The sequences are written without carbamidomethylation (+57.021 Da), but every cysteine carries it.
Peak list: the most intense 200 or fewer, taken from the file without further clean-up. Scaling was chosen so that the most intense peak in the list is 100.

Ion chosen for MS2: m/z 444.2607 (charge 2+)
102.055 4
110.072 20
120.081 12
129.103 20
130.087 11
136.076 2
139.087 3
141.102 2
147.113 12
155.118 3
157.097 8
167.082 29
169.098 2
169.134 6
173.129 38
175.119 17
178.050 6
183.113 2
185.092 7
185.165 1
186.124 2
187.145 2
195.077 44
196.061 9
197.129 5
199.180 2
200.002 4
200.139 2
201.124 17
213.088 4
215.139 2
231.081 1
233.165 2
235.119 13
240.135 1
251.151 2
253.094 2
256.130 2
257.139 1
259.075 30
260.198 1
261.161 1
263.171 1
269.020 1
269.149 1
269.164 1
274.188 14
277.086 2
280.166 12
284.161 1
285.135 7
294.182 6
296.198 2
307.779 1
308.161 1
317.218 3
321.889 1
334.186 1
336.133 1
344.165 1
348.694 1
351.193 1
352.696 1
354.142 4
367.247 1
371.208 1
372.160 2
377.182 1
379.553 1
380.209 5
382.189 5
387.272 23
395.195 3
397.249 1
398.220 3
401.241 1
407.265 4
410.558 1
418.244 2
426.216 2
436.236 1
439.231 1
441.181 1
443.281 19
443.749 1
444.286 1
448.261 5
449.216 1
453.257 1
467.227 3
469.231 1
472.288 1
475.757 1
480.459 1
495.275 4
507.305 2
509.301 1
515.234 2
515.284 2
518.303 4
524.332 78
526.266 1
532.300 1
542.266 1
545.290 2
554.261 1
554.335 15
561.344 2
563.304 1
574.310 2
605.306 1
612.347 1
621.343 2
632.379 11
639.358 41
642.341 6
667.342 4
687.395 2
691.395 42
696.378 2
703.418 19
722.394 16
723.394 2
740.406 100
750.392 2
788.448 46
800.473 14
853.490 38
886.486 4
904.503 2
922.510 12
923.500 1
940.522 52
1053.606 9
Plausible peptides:
#1 VPHFLFK | confident
Modifications: none
Formula: C46H66N10O8
Share of listed intensity explained: 19%
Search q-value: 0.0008
Neutral mass: 886.507 Da
Residues the ladder does not order: none
Marked peaks: y1 147.11; y2 294.18; y3 407.27; y4 554.34; y5 691.40; y6 788.45; b2 197.13; b3 334.19; b6^2 371.21; y1-18 129.10; y1-17 130.09; a2 169.13; immonium H 110.07; immonium F 120.08
Further peaks fit a co-eluting peptide: EM[Oxidation]LSLTDHLVR, 3+, precursor 443.90. Ions: y1 175.12; y2 274.19; b2 277.09; y3 387.27; y4 524.33; y5 639.36; y6 740.41; y7 853.49; y8 940.52; y9 1053.61

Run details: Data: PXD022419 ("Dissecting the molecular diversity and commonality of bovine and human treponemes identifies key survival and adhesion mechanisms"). Sample conditions: organism: Treponema phagedenis; material: cell pellet. The enzyme used for digestion was trypsin. Recorded on Q Exactive.